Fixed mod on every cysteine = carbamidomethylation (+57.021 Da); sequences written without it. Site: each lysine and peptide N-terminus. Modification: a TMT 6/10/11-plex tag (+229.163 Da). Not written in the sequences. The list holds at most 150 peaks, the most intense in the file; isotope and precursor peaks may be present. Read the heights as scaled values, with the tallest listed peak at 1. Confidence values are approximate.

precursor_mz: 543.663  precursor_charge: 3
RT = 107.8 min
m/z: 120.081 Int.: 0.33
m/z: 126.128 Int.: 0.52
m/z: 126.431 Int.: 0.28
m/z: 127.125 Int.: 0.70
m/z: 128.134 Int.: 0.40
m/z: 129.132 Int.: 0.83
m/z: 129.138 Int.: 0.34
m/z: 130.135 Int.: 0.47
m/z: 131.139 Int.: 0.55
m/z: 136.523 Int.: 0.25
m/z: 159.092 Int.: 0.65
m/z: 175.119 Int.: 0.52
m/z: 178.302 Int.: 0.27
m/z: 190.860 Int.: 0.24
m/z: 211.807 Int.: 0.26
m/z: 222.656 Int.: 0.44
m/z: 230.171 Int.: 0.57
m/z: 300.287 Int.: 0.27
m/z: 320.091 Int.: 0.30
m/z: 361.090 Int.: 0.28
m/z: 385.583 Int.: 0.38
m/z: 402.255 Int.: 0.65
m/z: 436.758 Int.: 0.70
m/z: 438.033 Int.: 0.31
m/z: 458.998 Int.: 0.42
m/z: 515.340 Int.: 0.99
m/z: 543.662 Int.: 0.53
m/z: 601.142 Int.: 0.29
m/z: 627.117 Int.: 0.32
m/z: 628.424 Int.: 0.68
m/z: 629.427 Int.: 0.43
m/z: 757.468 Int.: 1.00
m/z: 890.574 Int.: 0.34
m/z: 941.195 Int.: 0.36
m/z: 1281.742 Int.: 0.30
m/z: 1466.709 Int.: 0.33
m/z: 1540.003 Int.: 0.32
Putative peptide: TALLELWELRR
Chance of being right: 0.99
Lower-ranked matches: none found
Mods: only the fixed ones
Explained intensity: 67%
From protein: Spectrin alpha chain, non-erythrocytic 1 (Sptan1, P16546)
Location: 450-460
Taxon: Mus musculus
Precursor neutral mass: 1627.967 Da
Ions assigned: 175.119 [y1 +R], 222.656 [y3^2 +LR], 436.758 [y6^2 +LWE], 402.255 [b2 +TA], 515.340 [b3 +L], 628.424 [b4 +L], 757.468 [b5 +E], 1281.742 [y10-NH3], 543.662 [prec^3], 159.092 [imm. W], 230.171 [intact tag], 126.128 [tag reporter], 127.125 [tag reporter], 128.134 [tag reporter], 129.132 [tag reporter], 129.138 [tag reporter], 130.135 [tag reporter], 131.139 [tag reporter], 629.427 [b4 iso1]

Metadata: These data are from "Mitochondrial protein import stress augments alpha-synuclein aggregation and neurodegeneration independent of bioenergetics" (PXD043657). The biological source of the sample is Mus musculus. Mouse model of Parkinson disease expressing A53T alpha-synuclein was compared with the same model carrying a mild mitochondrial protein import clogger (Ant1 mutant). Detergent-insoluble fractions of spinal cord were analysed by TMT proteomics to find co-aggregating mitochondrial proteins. Recorded for this sample: material: spinal cord, Triton X-100 insoluble fraction; extract: 0.5% Triton X-100 insoluble fraction. Protease used: trypsin. Mass spectrometer: Orbitrap Fusion Lumos.